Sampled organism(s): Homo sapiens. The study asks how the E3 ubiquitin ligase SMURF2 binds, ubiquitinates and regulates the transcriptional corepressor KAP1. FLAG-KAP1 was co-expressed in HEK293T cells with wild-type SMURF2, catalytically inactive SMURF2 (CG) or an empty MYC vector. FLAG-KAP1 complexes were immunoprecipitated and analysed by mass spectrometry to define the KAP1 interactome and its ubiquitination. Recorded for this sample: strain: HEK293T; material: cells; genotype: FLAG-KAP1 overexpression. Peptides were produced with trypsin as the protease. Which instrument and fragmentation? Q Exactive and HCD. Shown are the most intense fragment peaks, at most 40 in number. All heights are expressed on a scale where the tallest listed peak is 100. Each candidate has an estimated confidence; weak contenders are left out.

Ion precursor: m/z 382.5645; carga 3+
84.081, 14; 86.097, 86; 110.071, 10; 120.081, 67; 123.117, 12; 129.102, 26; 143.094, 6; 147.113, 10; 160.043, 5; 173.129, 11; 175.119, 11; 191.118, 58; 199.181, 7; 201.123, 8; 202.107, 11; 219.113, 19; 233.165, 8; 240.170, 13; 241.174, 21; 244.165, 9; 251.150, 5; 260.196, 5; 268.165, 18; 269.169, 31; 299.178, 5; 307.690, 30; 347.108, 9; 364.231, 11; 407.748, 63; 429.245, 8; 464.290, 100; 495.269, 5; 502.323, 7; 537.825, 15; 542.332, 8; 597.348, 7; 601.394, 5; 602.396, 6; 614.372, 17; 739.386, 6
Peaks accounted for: {"imm(L/I)": 86.10, "imm(F)": 120.08, "IS-CO internal": 173.13, "y1": 175.12, "a2": 191.12, "IS internal": 201.12, "b2": 219.11, "y5-NH3++": 299.18, "y5++": 307.69, "y6++": 364.23, "y7++": 407.75, "y8++": 464.29, "y9++": 537.83, "y5-NH3": 597.35, "y5": 614.37}
Candidate: AFISLPSVRR
Est. probability: 0.99
Modifications: none | Chemical formula: C52H88N16O13 | Precursor error: -0.0 ppm | Matched intensity: 66% | Cleavages seen: 6 of 9 | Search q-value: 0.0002 | Taxon: Homo sapiens | Neutral mass: 1144.672 Da | Stretches of unproven order: P6-R9